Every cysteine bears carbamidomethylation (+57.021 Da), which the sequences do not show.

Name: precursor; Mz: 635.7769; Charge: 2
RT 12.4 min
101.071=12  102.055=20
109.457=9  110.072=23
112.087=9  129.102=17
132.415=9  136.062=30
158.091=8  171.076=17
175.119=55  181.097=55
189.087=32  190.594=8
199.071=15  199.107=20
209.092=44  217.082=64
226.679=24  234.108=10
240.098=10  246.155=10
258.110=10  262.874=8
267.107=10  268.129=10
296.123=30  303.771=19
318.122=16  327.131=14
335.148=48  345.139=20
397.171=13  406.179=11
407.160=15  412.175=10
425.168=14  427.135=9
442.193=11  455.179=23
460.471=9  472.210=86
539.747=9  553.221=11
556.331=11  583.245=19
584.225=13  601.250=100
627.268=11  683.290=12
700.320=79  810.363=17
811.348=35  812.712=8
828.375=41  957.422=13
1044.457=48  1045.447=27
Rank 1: EPSEQVEHCR, probability 99%
Formula: C50H79N17O20S
Theoretical neutral mass: 1269.5408 Da
Error: -1.2 ppm
Cleavages seen: 8 of 9
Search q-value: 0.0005
Order not shown by the fragments: E1-P2
Interpreted peaks: Q immonium = 101.071; a1 = 102.055; H immonium = 110.072; R-NH3 immonium = 112.087; y1-NH3 = 158.091; y1 = 175.119; SE-CO internal = 189.087; SE-H2O internal = 199.071; a2 = 199.107; b2-H2O = 209.092; SE internal = 217.082; EQ-H2O internal = 240.098; EQ internal = 258.110; EH internal = 267.107; b3-H2O = 296.123; y2-NH3 = 318.122; SEQ-H2O internal = 327.131; y2 = 335.148; SEQ internal = 345.139; y6-NH3++ = 406.179; b4-H2O = 425.168; PSEQ internal = 442.193; y3-NH3 = 455.179; y3 = 472.210; b5-H2O = 553.221; y4-H2O = 583.245; y4-NH3 = 584.225; y4 = 601.250; precursor-NH3++ = 627.268; y5-NH3 = 683.290; y5 = 700.320; y6-H2O = 810.363; y6-NH3 = 811.348; y6 = 828.375; y7 = 957.422; y8 = 1044.457

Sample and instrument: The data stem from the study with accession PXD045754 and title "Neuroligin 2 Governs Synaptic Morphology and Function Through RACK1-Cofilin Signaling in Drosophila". Sample from Drosophila melanogaster. The sample was digested using trypsin. The mass spectrometer used was Q Exactive, with HCD as the fragmentation method.